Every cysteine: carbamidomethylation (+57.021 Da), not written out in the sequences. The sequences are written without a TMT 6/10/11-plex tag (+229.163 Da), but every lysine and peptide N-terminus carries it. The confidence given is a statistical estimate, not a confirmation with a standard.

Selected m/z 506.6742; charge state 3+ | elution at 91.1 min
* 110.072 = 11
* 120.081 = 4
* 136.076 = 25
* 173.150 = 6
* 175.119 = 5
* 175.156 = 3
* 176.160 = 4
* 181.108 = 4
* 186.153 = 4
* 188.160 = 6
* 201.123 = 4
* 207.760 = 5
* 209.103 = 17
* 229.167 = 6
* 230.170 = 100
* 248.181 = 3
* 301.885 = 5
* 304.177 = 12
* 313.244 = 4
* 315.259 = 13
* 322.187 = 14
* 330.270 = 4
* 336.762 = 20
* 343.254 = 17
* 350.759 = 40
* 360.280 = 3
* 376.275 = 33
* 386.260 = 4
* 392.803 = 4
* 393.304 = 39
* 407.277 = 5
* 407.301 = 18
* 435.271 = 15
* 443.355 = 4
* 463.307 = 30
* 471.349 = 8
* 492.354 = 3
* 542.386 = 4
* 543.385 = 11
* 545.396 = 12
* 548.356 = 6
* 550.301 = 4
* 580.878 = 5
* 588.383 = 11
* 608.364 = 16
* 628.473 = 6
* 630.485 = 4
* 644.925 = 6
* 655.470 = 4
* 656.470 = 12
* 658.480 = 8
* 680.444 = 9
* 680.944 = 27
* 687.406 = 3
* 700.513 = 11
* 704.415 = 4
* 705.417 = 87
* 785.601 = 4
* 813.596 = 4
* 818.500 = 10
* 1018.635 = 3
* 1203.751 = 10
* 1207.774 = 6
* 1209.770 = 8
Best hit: IKIPTMK
Assignment confidence: 0.95
Matched intensity: 46%
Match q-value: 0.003
Protein: AHNAK nucleoprotein (Ahnak, E9Q616)
Species: Mus musculus
Neutral mass: 1517.001 Da
Annotation: 230.17 cleaved tag | 315.26 a1+ | 343.25 b1+ | 350.76 b2++ | 376.28 y1+ | 407.30 b3++ | 588.38 y6++ | 608.36 y3+ | 687.41 y4-H2O+ | 700.51 b2+ | 705.42 y4+ | 785.60 a3+ | 813.60 b3+ | 818.50 y5+

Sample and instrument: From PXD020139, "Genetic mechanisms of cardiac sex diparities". Organism(s): Mus musculus. Recorded for this sample: material: heart; mixed conditions: sexes and strains or genotypes in one TMT set; fraction: 3. Digestion protease: trypsin. MS/MS on Q Exactive HF, fragmentation by HCD.